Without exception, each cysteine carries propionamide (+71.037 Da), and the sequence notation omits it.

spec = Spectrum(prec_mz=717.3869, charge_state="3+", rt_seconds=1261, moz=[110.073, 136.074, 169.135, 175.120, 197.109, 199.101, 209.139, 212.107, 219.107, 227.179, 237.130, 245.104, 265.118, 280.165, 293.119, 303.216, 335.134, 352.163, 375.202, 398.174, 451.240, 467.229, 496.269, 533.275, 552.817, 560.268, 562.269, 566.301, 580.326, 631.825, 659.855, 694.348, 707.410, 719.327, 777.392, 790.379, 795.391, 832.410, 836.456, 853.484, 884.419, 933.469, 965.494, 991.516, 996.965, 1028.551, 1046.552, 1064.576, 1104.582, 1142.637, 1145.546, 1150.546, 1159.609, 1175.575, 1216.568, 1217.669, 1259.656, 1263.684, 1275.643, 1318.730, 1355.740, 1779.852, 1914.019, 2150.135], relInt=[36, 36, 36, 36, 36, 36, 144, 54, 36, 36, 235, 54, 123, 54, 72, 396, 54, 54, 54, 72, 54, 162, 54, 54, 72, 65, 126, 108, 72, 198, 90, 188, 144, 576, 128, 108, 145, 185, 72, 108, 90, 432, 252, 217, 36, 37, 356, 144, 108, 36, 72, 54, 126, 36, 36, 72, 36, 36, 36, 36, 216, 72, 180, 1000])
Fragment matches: 175.12 = y1, 303.22 = y2, 533.28 = y4, 719.33 = y6, 832.41 = y7, 933.47 = y8, 1046.55 = y9, 1159.61 = y10, 580.33 = y10^2+, 1355.74 = y12, 1914.02 = y17, 237.13 = b2, 467.23 = b4, 566.30 = b5, 694.35 = b6, 795.39 = b7, 991.52 = b9, 496.27 = b9^2+, 552.82 = b10^2+, 1217.67 = b11, 1318.73 = b12, 1028.55 = y9-18, 777.39 = b7-18, 707.41 = b13-18^2+, 209.14 = a2, 2150.14 = prec, 110.07 = immonium H
Leading candidate: HVTEVQTPVLLTLGEDDKR
Confidence: 0.99
Molecular formula: C93H156N26O32
Monoisotopic mass: 2149.1379 Da
Precursor mass error: +0.5 ppm
Matched intensity: 67%
Cleavages seen: 13 of 18
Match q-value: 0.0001
Residues the ladder does not order: H1-V2, T3-E4, P8-V9, G14-E15

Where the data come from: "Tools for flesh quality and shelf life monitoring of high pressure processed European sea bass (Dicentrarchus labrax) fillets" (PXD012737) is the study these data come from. Species of origin: Dicentrarchus labrax. Experimental condition: run type: pooled QC. Proteolysis: trypsin. For these measurements the instrument was TripleTOF 5600.